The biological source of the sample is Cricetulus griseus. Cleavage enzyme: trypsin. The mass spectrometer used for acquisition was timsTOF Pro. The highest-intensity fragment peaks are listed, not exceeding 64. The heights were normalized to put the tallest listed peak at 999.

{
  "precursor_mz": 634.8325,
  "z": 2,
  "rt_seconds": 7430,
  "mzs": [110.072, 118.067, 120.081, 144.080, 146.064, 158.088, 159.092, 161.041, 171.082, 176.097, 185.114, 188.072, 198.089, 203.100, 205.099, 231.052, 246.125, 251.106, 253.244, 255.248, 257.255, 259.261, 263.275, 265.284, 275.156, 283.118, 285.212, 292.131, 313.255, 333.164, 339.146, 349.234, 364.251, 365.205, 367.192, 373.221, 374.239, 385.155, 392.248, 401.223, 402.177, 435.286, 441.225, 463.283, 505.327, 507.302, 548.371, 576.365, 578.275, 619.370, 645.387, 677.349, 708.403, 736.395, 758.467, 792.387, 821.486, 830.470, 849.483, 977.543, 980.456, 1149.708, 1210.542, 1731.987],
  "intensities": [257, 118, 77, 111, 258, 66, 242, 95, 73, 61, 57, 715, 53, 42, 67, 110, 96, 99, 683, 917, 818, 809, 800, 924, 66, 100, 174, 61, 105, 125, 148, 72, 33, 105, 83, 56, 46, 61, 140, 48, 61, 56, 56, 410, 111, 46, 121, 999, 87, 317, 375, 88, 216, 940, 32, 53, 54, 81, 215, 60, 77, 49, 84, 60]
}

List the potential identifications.
(+304.21)-SAIC(+57.02)IQSW (99%)

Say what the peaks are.
159.092 (imm. W) | 205.099 (y1) | 292.131 (y2) | 364.251 (a1) | 392.248 (b1) | 402.177 (y3-H2O) | 435.286 (a2) | 463.283 (b2) | 548.371 (a3) | 576.365 (b3) | 708.403 (a4) | 736.395 (b4) | 821.486 (a5) | 849.483 (b5) | 977.543 (b6)

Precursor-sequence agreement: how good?
Calculated m/z 634.8351 implies an error of -4.0 ppm.

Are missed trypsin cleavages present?
No.

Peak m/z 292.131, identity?
The m/z 292.131 peak is y2, meaning the last 2 residues (SW), charge 1+.